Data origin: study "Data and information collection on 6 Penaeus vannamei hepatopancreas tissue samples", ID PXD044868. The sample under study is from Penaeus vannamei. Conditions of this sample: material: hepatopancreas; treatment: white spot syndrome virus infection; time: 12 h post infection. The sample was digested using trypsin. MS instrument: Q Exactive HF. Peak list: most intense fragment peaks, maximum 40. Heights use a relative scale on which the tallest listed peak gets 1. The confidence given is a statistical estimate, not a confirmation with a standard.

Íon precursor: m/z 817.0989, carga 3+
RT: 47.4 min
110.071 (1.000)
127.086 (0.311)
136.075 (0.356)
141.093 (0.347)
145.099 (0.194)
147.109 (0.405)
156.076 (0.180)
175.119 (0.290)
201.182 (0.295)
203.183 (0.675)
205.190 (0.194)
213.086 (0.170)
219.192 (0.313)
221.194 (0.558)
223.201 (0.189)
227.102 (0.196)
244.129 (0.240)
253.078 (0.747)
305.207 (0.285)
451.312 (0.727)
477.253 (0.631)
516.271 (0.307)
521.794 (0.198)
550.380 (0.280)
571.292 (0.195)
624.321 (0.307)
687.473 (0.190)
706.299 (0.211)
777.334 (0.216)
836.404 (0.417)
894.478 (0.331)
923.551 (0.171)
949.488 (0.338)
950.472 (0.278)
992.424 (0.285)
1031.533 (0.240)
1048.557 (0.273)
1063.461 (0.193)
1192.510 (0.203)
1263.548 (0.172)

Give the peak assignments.
110.071: imm. H | 451.312: y1 | 477.253: b2 | 516.271: y6++ | 550.380: y2 | 624.321: b3 | 836.404: b5 | 894.478: y5 | 949.488: b6 | 1031.533: y6 | 1048.557: b7

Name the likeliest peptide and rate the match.
(itraq8)-GDFPDLVQELHNDDVK(itraq8)
How sure: 0.99
Close rivals: none found

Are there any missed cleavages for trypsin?
No missed cleavages.

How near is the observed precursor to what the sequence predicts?
Calculation gives m/z 817.0988, hence an error of +0.1 ppm.

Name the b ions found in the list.
b2, b3, b5, b6 and b7.